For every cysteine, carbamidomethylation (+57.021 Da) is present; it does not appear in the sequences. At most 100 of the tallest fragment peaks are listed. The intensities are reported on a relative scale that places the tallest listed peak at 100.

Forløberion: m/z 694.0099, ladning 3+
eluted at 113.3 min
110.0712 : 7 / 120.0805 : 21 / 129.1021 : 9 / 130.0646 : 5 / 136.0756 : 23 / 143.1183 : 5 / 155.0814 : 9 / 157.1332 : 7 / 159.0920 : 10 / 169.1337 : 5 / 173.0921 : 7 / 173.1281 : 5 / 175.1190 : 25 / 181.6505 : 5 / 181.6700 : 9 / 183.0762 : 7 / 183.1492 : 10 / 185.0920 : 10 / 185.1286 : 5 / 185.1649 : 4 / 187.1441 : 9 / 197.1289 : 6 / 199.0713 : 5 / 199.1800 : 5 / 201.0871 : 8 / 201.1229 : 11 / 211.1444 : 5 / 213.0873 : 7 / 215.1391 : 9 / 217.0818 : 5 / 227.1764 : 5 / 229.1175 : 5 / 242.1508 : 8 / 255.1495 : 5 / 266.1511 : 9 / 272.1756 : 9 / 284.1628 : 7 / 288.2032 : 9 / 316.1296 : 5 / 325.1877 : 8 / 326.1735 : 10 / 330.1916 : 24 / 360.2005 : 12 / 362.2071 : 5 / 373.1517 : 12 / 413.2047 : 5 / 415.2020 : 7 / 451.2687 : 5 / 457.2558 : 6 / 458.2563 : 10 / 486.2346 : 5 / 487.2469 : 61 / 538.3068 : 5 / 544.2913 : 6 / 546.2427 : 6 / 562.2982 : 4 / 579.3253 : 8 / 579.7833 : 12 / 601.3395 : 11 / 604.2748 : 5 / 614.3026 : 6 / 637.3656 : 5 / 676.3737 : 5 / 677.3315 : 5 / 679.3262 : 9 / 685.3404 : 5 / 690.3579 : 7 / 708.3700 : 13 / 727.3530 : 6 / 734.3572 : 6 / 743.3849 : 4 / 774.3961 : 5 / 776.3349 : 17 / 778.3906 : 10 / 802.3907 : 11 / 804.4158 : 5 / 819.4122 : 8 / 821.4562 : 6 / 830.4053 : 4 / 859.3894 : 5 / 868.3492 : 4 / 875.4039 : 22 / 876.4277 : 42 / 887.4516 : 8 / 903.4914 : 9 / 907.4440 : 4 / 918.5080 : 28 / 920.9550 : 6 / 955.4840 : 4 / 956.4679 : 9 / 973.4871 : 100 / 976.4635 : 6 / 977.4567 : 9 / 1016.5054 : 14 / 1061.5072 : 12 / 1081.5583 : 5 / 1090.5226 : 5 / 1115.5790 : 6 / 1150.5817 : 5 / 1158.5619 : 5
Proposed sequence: WETFLTSELPGW(diox)LQANR
Chance of being right: 90%
Mods: dioxidation on W12 | Chemical formula: C95H138N24O29 | Precursor mass error: +0.8 ppm | Cleavages seen: 8 of 16 | Taxon: Mycobacterium tuberculosis | Observed mass: 2079.008 Da | Residues whose order the peaks leave open: W1-E2, T3-L5, T6-L9, L13-Q14, A15-N16
Ions assigned: 973.4871: y8 | 487.2469: y8^2+ | 876.4277: y7 | 175.1190: y1 | 120.0805: imm. F | 373.1517: internal-PGW(diox) | 360.2005: y3 | 802.3907: y6-NH3 | 601.3395: y5 | 159.0920: imm. W | 956.4679: y8-NH3 | 819.4122: y6 | 677.3315: b5 | 362.2071: internal-TFL | 316.1296: b2 | 486.2346: internal-LPGW(diox)

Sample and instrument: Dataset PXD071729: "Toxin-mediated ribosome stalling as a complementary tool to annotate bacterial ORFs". Organism of origin: Mycobacterium tuberculosis H37Rv. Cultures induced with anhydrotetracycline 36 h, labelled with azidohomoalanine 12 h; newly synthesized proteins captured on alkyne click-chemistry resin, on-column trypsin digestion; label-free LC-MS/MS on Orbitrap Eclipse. Enzyme: trypsin. Tandem mass spectra were obtained on Orbitrap Eclipse.